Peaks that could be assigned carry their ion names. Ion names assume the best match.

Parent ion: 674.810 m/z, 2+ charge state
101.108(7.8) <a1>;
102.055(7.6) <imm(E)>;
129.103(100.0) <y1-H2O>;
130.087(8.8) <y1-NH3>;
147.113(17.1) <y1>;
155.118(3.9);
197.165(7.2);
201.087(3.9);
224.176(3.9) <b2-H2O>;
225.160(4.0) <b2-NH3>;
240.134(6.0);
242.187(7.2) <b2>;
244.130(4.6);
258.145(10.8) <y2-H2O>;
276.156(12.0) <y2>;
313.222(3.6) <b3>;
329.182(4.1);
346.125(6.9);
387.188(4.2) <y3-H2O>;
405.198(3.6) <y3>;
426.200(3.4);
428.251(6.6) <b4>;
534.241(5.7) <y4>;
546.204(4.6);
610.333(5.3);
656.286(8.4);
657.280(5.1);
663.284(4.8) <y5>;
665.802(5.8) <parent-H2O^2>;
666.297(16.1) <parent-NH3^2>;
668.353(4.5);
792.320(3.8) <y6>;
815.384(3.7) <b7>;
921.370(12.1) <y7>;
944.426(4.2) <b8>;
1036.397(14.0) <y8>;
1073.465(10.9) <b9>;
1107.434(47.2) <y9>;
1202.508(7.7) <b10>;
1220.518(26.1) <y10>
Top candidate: KLADEEEEEEK
Estimated probability: 0.99
Also possible: -
Modifications: none | Chemical formula: C55H89N13O26 | Monoisotopic mass: 1347.6042 Da | Cleavages seen: 10 of 10 | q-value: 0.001 | Observed mass: 1347.605 Da | Specificity: one end was not made by the enzyme | Order taken from the database: none

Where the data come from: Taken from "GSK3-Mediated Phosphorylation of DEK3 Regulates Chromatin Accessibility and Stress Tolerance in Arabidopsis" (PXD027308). The sample analysed here came from Arabidopsis thaliana. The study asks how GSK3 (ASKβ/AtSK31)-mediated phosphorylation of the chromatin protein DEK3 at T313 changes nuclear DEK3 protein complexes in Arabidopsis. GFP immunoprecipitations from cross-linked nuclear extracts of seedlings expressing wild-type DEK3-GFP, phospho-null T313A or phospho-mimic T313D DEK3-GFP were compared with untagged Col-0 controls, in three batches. Experimental condition: material: seedling nuclei; time: 10 days old; genotype: DEK3-GFP wild type; treatment: GFP immunoprecipitation; extract: anti-GFP pull-down of cross-linked nuclear extract. Proteolytic enzyme: trypsin. Measured on Q Exactive (HCD).